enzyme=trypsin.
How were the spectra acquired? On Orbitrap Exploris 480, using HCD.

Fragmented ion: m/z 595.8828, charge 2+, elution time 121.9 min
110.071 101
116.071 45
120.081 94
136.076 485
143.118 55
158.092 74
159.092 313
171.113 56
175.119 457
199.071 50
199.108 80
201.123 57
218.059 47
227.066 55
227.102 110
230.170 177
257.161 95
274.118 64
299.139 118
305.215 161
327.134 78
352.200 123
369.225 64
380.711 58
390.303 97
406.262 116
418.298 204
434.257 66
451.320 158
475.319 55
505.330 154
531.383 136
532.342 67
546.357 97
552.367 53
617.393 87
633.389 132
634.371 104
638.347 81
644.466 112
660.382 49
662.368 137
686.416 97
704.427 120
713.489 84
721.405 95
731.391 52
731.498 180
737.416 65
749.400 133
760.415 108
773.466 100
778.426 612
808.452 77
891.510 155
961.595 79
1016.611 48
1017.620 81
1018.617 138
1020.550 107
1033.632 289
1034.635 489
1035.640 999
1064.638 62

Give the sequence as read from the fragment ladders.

Precursor m/z 595.8828 at 2+ works out to 1189.751 Da neutral mass.

Take water plus a proton (19.018) as the start and read the y series from the C-terminus:
y1 175.119: +156.101 = R
y ion 660.382: +485.263 = unidentified residues
y ion 773.466: +113.084 = L/I
The gap from the last y ion to the whole peptide (MH+) is 417.29, which corresponds to L/I with the terminal +304.21

The b series is read from the N-terminus and starts from a proton (1.007):
b1 418.298: +417.291 = L/I with the terminal +304.21
b2 531.383: +113.085 = L/I
b3 644.466: +113.083 = L/I
b4 731.498: +87.032 = S
From the end of the b ladder to the whole peptide (MH+, less water): 441.25 = unidentified residues

Given the precursor mass, the b ion at 731.498 and the y ion at 175.119 break bonds that are 285.15 apart: a gap consistent with E + R, or V + W

Sequence with mass gaps: (tmtpro)-LLLS{285.15}R. Any L could be I.

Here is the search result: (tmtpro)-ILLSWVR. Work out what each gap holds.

285.15 Da is WV, whose residues add up to 285.148.
The whole peptide comes to 1189.751 Da, against 1189.751 measured.

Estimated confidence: 0.95
Interpreted peaks: y(1)-NH3 158.092, imm. W 159.092, y(1) 175.119, y(2)-NH3 257.161, intact tag 305.215, a(1) 390.303, b(1) 418.298, b(2) 531.383, b(3) 644.466, y(5) 660.382, b(4)-H2O 713.489, b(4) 731.498, y(6) 773.466